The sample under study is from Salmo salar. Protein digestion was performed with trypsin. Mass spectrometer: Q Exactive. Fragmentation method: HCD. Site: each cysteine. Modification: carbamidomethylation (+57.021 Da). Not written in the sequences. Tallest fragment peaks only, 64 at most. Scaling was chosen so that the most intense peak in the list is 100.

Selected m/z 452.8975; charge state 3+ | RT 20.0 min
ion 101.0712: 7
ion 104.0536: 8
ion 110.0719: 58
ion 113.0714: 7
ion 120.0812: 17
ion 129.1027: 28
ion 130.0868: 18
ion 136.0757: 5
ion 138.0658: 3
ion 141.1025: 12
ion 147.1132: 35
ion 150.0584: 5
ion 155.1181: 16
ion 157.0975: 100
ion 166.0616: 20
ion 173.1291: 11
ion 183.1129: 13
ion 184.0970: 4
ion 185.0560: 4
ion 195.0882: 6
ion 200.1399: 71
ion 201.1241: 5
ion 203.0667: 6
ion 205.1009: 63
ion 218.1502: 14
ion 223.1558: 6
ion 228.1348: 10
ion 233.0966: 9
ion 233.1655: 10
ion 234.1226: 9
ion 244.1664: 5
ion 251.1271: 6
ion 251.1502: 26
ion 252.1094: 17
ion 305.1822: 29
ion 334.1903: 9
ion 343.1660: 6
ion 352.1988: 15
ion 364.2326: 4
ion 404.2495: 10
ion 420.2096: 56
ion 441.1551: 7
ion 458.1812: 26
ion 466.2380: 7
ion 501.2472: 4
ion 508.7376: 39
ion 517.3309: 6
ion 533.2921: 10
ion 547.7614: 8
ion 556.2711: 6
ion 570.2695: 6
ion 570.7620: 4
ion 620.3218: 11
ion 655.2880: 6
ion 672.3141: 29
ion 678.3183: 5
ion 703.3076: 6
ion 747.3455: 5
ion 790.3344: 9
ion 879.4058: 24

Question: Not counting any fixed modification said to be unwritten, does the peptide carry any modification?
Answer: No, there is none to report.

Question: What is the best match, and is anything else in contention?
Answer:
- NIIHGSDSLDSAK	99%

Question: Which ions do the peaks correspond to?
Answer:
m/z 200.1399: a2
m/z 110.0719: imm(H)
m/z 420.2096: y4
m/z 508.7376: y10(2+)
m/z 147.1132: y1
m/z 305.1822: y3
m/z 129.1027: y1-18
m/z 251.1502: int(IH)
m/z 879.4058: y9
m/z 130.0868: y1-17
m/z 218.1502: y2
m/z 620.3218: y6
m/z 228.1348: b2
m/z 533.2921: y5
m/z 223.1558: int(IH-28)
m/z 556.2711: y11-18(2+)
m/z 570.2695: b11(2+)
m/z 195.0882: int(HG)
m/z 203.0667: int(SD)
m/z 201.1241: y2-17
m/z 364.2326: int(IIH)
m/z 185.0560: int(SD-18)

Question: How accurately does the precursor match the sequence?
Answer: Referenced to the computed m/z of 452.8966, the error is +1.9 ppm.

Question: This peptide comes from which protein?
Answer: Nucleoside diphosphate kinase (nme1, B5DGC6), residues 115 to 127.

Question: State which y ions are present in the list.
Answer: y1, y2, y3, y4, y5, y6, y9 and y10.